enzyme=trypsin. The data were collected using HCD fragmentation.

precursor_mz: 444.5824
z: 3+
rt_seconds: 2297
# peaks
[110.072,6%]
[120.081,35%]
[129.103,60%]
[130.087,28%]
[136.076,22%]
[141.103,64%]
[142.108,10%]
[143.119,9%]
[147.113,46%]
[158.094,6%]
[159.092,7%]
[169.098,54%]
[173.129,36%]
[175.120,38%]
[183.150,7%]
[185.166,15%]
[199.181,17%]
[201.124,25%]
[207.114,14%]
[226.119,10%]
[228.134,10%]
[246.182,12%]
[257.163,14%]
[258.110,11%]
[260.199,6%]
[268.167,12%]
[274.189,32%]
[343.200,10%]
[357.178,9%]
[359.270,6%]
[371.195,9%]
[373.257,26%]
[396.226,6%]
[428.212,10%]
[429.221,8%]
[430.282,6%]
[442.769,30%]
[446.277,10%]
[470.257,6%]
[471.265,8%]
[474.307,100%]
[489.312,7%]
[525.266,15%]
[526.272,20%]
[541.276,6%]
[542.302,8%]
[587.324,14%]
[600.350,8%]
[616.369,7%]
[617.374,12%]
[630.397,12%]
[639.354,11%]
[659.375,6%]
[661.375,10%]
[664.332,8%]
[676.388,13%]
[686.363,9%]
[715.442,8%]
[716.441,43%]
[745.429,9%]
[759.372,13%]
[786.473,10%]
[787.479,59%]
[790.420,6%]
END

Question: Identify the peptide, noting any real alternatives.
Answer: KVDMLDGVTVVR 0.99

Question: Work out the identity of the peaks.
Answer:
| m/z | ion |
|---|---|
| 158.094 | y1-NH3 |
| 175.120 | y1 |
| 257.163 | y2-NH3 |
| 274.189 | y2 |
| 343.200 | b3 |
| 373.257 | y3 |
| 474.307 | y4 |
| 587.324 | b5 |
| 630.397 | y6 |
| 745.429 | y7 |
| 759.372 | b7 |

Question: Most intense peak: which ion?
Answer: m/z 474.307: y4, the last 4 residues (TVVR), charge 1+.

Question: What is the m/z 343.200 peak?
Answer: What appears at m/z 343.200 is b3, namely the first 3 residues (KVD), charge 1+.

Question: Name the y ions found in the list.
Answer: y1, y2, y3, y4, y6 and y7.

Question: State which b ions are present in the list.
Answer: b3, b5 and b7.